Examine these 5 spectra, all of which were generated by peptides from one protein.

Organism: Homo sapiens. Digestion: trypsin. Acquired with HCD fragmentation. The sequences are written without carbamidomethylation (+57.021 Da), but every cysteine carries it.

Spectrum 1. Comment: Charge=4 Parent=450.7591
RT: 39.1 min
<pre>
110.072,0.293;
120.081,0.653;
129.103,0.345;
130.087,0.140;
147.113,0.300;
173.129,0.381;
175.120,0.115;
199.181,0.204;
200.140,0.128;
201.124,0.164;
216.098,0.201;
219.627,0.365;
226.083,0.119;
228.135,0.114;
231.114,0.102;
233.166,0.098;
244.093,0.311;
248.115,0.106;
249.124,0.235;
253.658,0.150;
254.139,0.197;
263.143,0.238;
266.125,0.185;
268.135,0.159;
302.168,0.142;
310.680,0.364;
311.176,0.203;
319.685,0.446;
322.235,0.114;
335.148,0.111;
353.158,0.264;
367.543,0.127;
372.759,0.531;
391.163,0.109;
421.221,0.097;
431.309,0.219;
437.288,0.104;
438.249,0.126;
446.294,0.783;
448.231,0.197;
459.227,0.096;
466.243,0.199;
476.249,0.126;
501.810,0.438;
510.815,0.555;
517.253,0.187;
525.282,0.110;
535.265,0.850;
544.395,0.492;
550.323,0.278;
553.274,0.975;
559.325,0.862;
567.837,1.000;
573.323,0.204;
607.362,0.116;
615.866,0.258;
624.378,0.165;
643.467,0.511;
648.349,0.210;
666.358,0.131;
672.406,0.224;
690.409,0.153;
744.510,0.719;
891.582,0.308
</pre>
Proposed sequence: GAHSLSLNEFTVIRKK (prob. 99%)
Annotated peaks:
<pre>
110.072,0.293 (immonium H);
120.081,0.653 (immonium F);
129.103,0.345 (y1-H2O+);
130.087,0.140 (y1-NH3+);
147.113,0.300 (y1+);
173.129,0.381 (int SL-CO);
175.120,0.115 (?);
199.181,0.204 (?);
200.140,0.128 (int LN-CO);
201.124,0.164 (int SL);
216.098,0.201 (int NE-CO);
219.627,0.365 (?);
226.083,0.119 (int NE-H2O);
228.135,0.114 (int LN);
231.114,0.102 (int FT-H2O);
233.166,0.098 (?);
244.093,0.311 (int NE);
248.115,0.106 (b3-H2O+);
249.124,0.235 (int FT);
253.658,0.150 (?);
254.139,0.197 (?);
263.143,0.238 (?);
266.125,0.185 (b3+);
268.135,0.159 (b6-H2O++);
302.168,0.142 (?);
310.680,0.364 (?);
311.176,0.203 (?);
319.685,0.446 (?);
322.235,0.114 (y5++);
335.148,0.111 (b4-H2O+);
353.158,0.264 (b4+);
367.543,0.127 (?);
372.759,0.531 (y6++);
391.163,0.109 (int NEF);
421.221,0.097 (?);
431.309,0.219 (y3+);
437.288,0.104 (y7-H2O++);
438.249,0.126 (a5+);
446.294,0.783 (y7++);
448.231,0.197 (b5-H2O+);
459.227,0.096 (?);
466.243,0.199 (b5+);
476.249,0.126 (?);
501.810,0.438 (y8-H2O++);
510.815,0.555 (y8++);
517.253,0.187 (?);
525.282,0.110 (a6+);
535.265,0.850 (b6-H2O+);
544.395,0.492 (y4+);
550.323,0.278 (?);
553.274,0.975 (b6+);
559.325,0.862 (y9-NH3++);
567.837,1.000 (y9++);
573.323,0.204 (?);
607.362,0.116 (?);
615.866,0.258 (y10-NH3++);
624.378,0.165 (y10++);
643.467,0.511 (y5+);
648.349,0.210 (b7-H2O+);
666.358,0.131 (b7+);
672.406,0.224 (?);
690.409,0.153 (?);
744.510,0.719 (y6+);
891.582,0.308 (y7+)
</pre>

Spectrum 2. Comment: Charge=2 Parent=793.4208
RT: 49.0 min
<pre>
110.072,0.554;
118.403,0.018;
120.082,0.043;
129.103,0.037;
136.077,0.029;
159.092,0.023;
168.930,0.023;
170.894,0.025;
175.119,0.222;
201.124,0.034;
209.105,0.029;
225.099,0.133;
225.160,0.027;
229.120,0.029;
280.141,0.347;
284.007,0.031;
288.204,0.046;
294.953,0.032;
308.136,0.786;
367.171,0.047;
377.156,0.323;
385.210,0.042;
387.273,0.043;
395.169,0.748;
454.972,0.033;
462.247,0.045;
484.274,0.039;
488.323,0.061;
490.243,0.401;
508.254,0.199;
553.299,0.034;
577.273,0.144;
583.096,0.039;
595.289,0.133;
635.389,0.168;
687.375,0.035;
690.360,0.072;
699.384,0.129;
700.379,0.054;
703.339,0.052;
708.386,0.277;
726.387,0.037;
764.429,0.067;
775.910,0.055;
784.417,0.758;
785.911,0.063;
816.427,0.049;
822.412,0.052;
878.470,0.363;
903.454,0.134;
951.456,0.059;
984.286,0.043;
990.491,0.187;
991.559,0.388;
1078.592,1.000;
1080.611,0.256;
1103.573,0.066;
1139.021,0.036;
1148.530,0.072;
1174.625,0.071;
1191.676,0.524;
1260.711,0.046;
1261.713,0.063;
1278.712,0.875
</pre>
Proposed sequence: [+42.0106]-GAHSLSLNEFTVIR (prob. 99%)
Annotated peaks:
<pre>
110.072,0.554 (immonium H);
118.403,0.018 (?);
120.082,0.043 (immonium F);
129.103,0.037 (?);
136.077,0.029 (?);
159.092,0.023 (?);
168.930,0.023 (?);
170.894,0.025 (?);
175.119,0.222 (y1+);
201.124,0.034 (int SL);
209.105,0.029 (int AH);
225.099,0.133 (int HS);
225.160,0.027 (?);
229.120,0.029 (?);
280.141,0.347 (a3+);
284.007,0.031 (?);
288.204,0.046 (y2+);
294.953,0.032 (?);
308.136,0.786 (b3+);
367.171,0.047 (a4+);
377.156,0.323 (b4-H2O+);
385.210,0.042 (?);
387.273,0.043 (y3+);
395.169,0.748 (b4+);
454.972,0.033 (?);
462.247,0.045 (?);
484.274,0.039 (?);
488.323,0.061 (y4+);
490.243,0.401 (b5-H2O+);
508.254,0.199 (b5+);
553.299,0.034 (?);
577.273,0.144 (b6-H2O+);
583.096,0.039 (?);
595.289,0.133 (b6+);
635.389,0.168 (y5+);
687.375,0.035 (?);
690.360,0.072 (b7-H2O+);
699.384,0.129 (y12-H2O++);
700.379,0.054 (?);
703.339,0.052 (?);
708.386,0.277 (y12++);
726.387,0.037 (?);
764.429,0.067 (y6+);
775.910,0.055 (?);
784.417,0.758 (parent-H2O++);
785.911,0.063 (?);
816.427,0.049 (?);
822.412,0.052 (b8+);
878.470,0.363 (y7+);
903.454,0.134 (?);
951.456,0.059 (b9+);
984.286,0.043 (?);
990.491,0.187 (?);
991.559,0.388 (y8+);
1078.592,1.000 (y9+);
1080.611,0.256 (?);
1103.573,0.066 (?);
1139.021,0.036 (?);
1148.530,0.072 (?);
1174.625,0.071 (?);
1191.676,0.524 (y10+);
1260.711,0.046 (?);
1261.713,0.063 (?);
1278.712,0.875 (y11+)
</pre>

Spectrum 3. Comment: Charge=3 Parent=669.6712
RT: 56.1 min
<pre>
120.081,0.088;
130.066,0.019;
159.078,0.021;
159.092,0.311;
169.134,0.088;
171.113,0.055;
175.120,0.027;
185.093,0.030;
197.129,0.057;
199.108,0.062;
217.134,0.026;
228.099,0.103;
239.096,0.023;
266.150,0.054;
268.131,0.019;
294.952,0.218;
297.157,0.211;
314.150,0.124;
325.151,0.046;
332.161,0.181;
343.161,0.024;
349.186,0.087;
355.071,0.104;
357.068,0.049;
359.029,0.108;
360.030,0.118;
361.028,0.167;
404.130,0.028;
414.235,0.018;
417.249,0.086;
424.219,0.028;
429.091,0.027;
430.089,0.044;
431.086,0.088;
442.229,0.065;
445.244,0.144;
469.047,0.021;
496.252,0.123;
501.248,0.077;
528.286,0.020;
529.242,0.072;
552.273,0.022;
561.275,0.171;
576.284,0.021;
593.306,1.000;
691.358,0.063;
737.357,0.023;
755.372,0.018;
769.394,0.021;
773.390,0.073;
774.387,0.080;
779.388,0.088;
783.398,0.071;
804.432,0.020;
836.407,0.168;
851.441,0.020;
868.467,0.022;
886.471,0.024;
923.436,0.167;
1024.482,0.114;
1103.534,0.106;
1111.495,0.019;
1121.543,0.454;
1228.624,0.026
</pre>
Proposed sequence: ASSPVPSFLPTSGWPFSSR (prob. 99%)
Annotated peaks:
<pre>
120.081,0.088 (immonium F);
130.066,0.019 (?);
159.078,0.021 (b2+);
159.092,0.311 (immonium W);
169.134,0.088 (int PV-CO);
171.113,0.055 (int PT-CO);
175.120,0.027 (y1+);
185.093,0.030 (int SP);
197.129,0.057 (int PV);
199.108,0.062 (int PT);
217.134,0.026 (?);
228.099,0.103 (b3-H2O+);
239.096,0.023 (?);
266.150,0.054 (?);
268.131,0.019 (?);
294.952,0.218 (?);
297.157,0.211 (y5++);
314.150,0.124 (?);
325.151,0.046 (b4-H2O+);
332.161,0.181 (y3-NH3+);
343.161,0.024 (b4+);
349.186,0.087 (y3+);
355.071,0.104 (?);
357.068,0.049 (?);
359.029,0.108 (?);
360.030,0.118 (?);
361.028,0.167 (?);
404.130,0.028 (?);
414.235,0.018 (a5+);
417.249,0.086 (?);
424.219,0.028 (b5-H2O+);
429.091,0.027 (?);
430.089,0.044 (?);
431.086,0.088 (?);
442.229,0.065 (b5+);
445.244,0.144 (int PSFL);
469.047,0.021 (?);
496.252,0.123 (y4+);
501.248,0.077 (?);
528.286,0.020 (int PVPSF);
529.242,0.072 (int PTSGW);
552.273,0.022 (y10-H2O++);
561.275,0.171 (y10++);
576.284,0.021 (y5-NH3+);
593.306,1.000 (y5+);
691.358,0.063 (y12++);
737.357,0.023 (?);
755.372,0.018 (b8-H2O+);
769.394,0.021 (?);
773.390,0.073 (b8+);
774.387,0.080 (y14-H2O++);
779.388,0.088 (y6+);
783.398,0.071 (y14++);
804.432,0.020 (?);
836.407,0.168 (y7+);
851.441,0.020 (?);
868.467,0.022 (b9-H2O+);
886.471,0.024 (b9+);
923.436,0.167 (y8+);
1024.482,0.114 (y9+);
1103.534,0.106 (y10-H2O+);
1111.495,0.019 (?);
1121.543,0.454 (y10+);
1228.624,0.026 (b13+)
</pre>

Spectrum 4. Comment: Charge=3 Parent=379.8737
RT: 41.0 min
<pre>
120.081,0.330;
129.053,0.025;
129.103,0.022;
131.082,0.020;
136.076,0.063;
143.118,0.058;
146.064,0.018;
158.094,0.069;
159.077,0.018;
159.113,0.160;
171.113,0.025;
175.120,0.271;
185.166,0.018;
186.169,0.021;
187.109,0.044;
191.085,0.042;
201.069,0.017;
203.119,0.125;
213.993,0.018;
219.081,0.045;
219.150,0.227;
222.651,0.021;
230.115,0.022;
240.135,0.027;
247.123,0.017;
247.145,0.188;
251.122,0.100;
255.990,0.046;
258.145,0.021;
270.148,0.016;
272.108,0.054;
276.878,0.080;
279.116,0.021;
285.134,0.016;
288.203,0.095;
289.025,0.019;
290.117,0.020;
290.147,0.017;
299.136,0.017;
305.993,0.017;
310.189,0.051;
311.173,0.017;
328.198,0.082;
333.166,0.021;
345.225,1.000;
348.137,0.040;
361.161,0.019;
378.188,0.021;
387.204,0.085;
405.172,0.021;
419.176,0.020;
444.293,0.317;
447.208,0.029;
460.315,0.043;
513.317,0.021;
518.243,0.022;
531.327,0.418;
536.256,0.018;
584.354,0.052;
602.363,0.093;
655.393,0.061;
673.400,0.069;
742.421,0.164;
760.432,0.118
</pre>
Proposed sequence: VFMSAASVGIR (prob. 99%)
Annotated peaks:
<pre>
120.081,0.330 (immonium F);
129.053,0.025 (?);
129.103,0.022 (?);
131.082,0.020 (int SA-CO);
136.076,0.063 (?);
143.118,0.058 (int GI-CO);
146.064,0.018 (?);
158.094,0.069 (y1-NH3+);
159.077,0.018 (int SA);
159.113,0.160 (int SV-CO);
171.113,0.025 (int GI);
175.120,0.271 (y1+);
185.166,0.018 (?);
186.169,0.021 (?);
187.109,0.044 (int SV);
191.085,0.042 (int MS-CO);
201.069,0.017 (int MS-H2O);
203.119,0.125 (?);
213.993,0.018 (?);
219.081,0.045 (int MS);
219.150,0.227 (a2+);
222.651,0.021 (y4++);
230.115,0.022 (int SAA);
240.135,0.027 (int ASV-H2O);
247.123,0.017 (?);
247.145,0.188 (b2+);
251.122,0.100 (int FM-CO);
255.990,0.046 (?);
258.145,0.021 (int ASV);
270.148,0.016 (?);
272.108,0.054 (int MSA-H2O);
276.878,0.080 (?);
279.116,0.021 (int FM);
285.134,0.016 (?);
288.203,0.095 (y2+);
289.025,0.019 (?);
290.117,0.020 (int MSA);
290.147,0.017 (?);
299.136,0.017 (?);
305.993,0.017 (?);
310.189,0.051 (?);
311.173,0.017 (?);
328.198,0.082 (y3-NH3+);
333.166,0.021 (?);
345.225,1.000 (y3+);
348.137,0.040 (?);
361.161,0.019 (?);
378.188,0.021 (b3+);
387.204,0.085 (?);
405.172,0.021 (?);
419.176,0.020 (?);
444.293,0.317 (y4+);
447.208,0.029 (b4-H2O+);
460.315,0.043 (?);
513.317,0.021 (y5-H2O+);
518.243,0.022 (b5-H2O+);
531.327,0.418 (y5+);
536.256,0.018 (b5+);
584.354,0.052 (y6-H2O+);
602.363,0.093 (y6+);
655.393,0.061 (y7-H2O+);
673.400,0.069 (y7+);
742.421,0.164 (y8-H2O+);
760.432,0.118 (y8+)
</pre>

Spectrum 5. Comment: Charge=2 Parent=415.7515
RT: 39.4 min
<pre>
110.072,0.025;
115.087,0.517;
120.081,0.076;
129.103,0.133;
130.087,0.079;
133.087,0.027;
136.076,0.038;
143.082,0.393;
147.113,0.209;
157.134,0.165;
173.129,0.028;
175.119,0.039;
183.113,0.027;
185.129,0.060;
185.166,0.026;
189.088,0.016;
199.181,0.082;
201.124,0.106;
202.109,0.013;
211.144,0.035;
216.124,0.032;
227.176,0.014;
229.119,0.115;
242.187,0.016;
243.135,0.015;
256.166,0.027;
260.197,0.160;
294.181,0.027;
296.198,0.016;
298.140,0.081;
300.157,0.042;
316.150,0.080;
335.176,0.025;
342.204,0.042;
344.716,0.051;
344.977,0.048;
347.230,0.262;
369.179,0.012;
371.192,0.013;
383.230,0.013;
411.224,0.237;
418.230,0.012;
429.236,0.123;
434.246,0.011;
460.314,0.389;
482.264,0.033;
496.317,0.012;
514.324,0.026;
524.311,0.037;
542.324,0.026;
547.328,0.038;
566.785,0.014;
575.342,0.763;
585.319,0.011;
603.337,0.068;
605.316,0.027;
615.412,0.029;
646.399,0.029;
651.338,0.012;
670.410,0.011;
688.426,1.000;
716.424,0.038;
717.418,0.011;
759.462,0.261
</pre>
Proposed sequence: AALDISIK (prob. 99%)
Annotated peaks:
<pre>
110.072,0.025 (?);
115.087,0.517 (a2+);
120.081,0.076 (?);
129.103,0.133 (y1-H2O+);
130.087,0.079 (y1-NH3+);
133.087,0.027 (?);
136.076,0.038 (?);
143.082,0.393 (b2+);
147.113,0.209 (y1+);
157.134,0.165 (int AL-CO);
173.129,0.028 (int IS-CO);
175.119,0.039 (?);
183.113,0.027 (int IS-H2O);
185.129,0.060 (int AL);
185.166,0.026 (?);
189.088,0.016 (?);
199.181,0.082 (?);
201.124,0.106 (int IS);
202.109,0.013 (?);
211.144,0.035 (?);
216.124,0.032 (?);
227.176,0.014 (?);
229.119,0.115 (int LD);
242.187,0.016 (y2-H2O+);
243.135,0.015 (?);
256.166,0.027 (b3+);
260.197,0.160 (y2+);
294.181,0.027 (?);
296.198,0.016 (?);
298.140,0.081 (int DIS-H2O);
300.157,0.042 (int ALD);
316.150,0.080 (int DIS);
335.176,0.025 (?);
342.204,0.042 (int LDI);
344.716,0.051 (y6++);
344.977,0.048 (?);
347.230,0.262 (y3+);
369.179,0.012 (?);
371.192,0.013 (b4+);
383.230,0.013 (?);
411.224,0.237 (?);
418.230,0.012 (?);
429.236,0.123 (int LDIS);
434.246,0.011 (?);
460.314,0.389 (y4+);
482.264,0.033 (?);
496.317,0.012 (?);
514.324,0.026 (?);
524.311,0.037 (?);
542.324,0.026 (?);
547.328,0.038 (?);
566.785,0.014 (?);
575.342,0.763 (y5+);
585.319,0.011 (?);
603.337,0.068 (?);
605.316,0.027 (?);
615.412,0.029 (?);
646.399,0.029 (?);
651.338,0.012 (?);
670.410,0.011 (y6-H2O+);
688.426,1.000 (y6+);
716.424,0.038 (?);
717.418,0.011 (?);
759.462,0.261 (y7+)
</pre>

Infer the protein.
Zinc finger and BTB domain-containing protein 46 (ZBTB46, Q86UZ6).

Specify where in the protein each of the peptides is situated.
AALDISIK (127-134), ASSPVPSFLPTSGWPFSSR (292-310), GAHSLSLNEFTVIR (402-415), GAHSLSLNEFTVIRKK (402-417), VFMSAASVGIR (482-492).

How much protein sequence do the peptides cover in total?
54 of 589 residues (9%).